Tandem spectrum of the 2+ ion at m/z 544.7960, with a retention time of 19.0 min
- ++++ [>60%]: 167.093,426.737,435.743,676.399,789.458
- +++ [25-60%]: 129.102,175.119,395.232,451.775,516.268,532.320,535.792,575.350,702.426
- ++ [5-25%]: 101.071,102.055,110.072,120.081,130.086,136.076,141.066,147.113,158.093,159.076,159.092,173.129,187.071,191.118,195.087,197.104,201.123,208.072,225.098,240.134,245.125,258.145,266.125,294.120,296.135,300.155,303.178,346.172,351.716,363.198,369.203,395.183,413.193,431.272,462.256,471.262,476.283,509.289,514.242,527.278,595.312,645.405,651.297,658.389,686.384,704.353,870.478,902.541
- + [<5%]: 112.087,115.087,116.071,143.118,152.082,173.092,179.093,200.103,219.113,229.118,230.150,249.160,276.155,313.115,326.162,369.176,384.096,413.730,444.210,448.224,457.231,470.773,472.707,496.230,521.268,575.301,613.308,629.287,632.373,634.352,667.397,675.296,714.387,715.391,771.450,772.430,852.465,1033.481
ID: FAH[+57.0215]TVITSR (prob. 0.90)
Matched intensity: 45%
Organism: Bos taurus
Stretches of unproven order: T7-S8
Interpreted peaks:
imm H 110.072
imm R-NH3 112.087
imm F 120.081
y1-NH3 158.093
internal TV-CO 173.129
y1 175.119
a2 191.118
internal TV 201.123
b2 219.113
y2-NH3 245.125
internal AH[+57.0215] 266.125
internal H[+57.0215]T 296.135
y3-NH3 346.172
y3 363.198
b3-H2O 395.183
b3 413.193
y7-H2O^2+ 426.737
y7^2+ 435.743
y8-H2O^2+ 462.256
y8^2+ 471.262
y4 476.283
b4-H2O 496.230
b4 514.242
prec-H2O^2+ 535.792
y5 575.350
b5 613.308
y6-H2O 658.389
y6 676.399
y7-H2O 852.465
y7 870.478

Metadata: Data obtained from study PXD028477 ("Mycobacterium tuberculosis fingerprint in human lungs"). The study covers Homo sapiens and Mycobacterium tuberculosis H37Rv. Proof-of-concept study testing whether pulmonary tuberculosis can be diagnosed from exhaled breath condensate (EBC) by detecting Mycobacterium tuberculosis lipids, lipoarabinomannan and proteins. Label-free proteomics compared individual EBCs from smear-positive adult TB patients and culture- or smear-positive children with healthy adults, healthy children and adults with bacterial pneumonia, and followed some children during anti-TB treatment. Sample details: material: exhaled breath condensate; extract: total protein, trypsin digest. Proteolytic enzyme: trypsin. Analysis was carried out on Q Exactive HF-X.